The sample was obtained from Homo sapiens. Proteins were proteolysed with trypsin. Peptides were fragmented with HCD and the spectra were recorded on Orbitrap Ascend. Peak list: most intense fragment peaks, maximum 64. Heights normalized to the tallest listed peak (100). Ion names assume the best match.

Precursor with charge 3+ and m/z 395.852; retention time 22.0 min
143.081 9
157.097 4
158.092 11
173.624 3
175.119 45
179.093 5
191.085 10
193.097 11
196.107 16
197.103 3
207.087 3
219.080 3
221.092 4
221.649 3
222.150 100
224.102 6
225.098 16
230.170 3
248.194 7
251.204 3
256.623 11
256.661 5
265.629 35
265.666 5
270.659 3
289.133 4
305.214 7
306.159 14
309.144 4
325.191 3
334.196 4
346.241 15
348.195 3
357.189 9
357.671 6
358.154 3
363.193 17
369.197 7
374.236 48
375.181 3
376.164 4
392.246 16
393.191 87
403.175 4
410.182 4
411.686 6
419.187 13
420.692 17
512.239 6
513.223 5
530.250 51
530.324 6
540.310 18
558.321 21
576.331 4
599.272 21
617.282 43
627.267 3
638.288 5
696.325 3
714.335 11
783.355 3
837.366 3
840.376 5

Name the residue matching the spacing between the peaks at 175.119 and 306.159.
Taking the difference yields 131.040, in agreement with methionine (M), residue mass 131.040.

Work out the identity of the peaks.
y1 +R = 175.12, y2 +M = 306.16, y3 +S = 393.19, y4 +H = 530.25, y4(2+) = 265.63, y5 +S = 617.28, y5(2+) = 309.14, y6 +P = 714.34, y6(2+) = 357.67, y1-NH3 = 158.09, y2-NH3 = 289.13, y3-H2O = 375.18, y3-NH3 = 376.16, y4-H2O = 512.24, y4-NH3 = 513.22, y4-H2O(2+) = 256.62, y5-H2O = 599.27, y6-H2O = 696.33, b3-H3PO4 = 558.32, b3-H2O = 638.29, b4-H3PO4(2+) = 348.20, precursor-H3PO4(3+) = 363.19, int(SM-CO) = 191.09, int(SH-CO) = 197.10, int(SH-H2O) = 207.09, int(SM) = 219.08, int(SH) = 225.10, whole tag = 305.21

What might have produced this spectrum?
1) (tmtpro)-S(ph)PSHSMR, probability 99%

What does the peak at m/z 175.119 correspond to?
For m/z 175.119, the assignment is y1: the last residue (R), charge 1+.

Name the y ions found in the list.
y1, y2, y3, y4, y5 and y6.

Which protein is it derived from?
Histone-lysine N-methyltransferase 2A (KMT2A, Q03164), residues 750 to 756.

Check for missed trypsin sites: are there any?
The peptide contains none.